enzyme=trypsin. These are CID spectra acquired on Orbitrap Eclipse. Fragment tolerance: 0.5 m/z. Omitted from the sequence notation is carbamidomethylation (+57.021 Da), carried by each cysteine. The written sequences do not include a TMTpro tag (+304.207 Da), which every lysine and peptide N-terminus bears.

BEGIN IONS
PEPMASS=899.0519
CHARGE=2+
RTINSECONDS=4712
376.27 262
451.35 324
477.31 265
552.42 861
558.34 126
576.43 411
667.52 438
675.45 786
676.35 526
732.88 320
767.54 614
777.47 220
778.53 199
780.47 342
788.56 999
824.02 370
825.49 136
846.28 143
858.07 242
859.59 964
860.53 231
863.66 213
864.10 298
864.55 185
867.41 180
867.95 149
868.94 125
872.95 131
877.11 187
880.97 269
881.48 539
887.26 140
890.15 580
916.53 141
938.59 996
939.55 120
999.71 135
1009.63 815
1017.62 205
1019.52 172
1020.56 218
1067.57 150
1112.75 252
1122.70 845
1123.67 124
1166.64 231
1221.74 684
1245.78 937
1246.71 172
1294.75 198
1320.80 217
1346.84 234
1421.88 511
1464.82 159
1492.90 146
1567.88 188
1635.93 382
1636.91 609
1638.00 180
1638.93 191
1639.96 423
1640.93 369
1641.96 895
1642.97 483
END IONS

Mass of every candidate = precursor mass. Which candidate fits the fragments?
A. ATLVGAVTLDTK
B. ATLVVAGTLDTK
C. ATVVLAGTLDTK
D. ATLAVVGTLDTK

Best fit: C

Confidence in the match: 0.99
Matched peaks: b5 = 788.56; y6 = 938.59; b6 = 859.59; b10 = 1245.78; y2 = 552.42; y8 = 1122.70; y7 = 1009.63; b4 = 675.45; y9 = 1221.74; precursor-H2O++ = 890.15; y5 = 881.48; y11 = 1421.88; y3 = 667.52; b3 = 576.43; y4 = 780.47; y1 = 451.35; b2 = 477.31; b1 = 376.27; b9-H2O = 1112.75; b11 = 1346.84; b6 iso1 = 860.53; y10 = 1320.80; b8 = 1017.62; b10 iso1 = 1246.71; b7 = 916.53; b8-H2O = 999.71; b3-H2O = 558.34; y8 iso1 = 1123.67; y6 iso1 = 939.55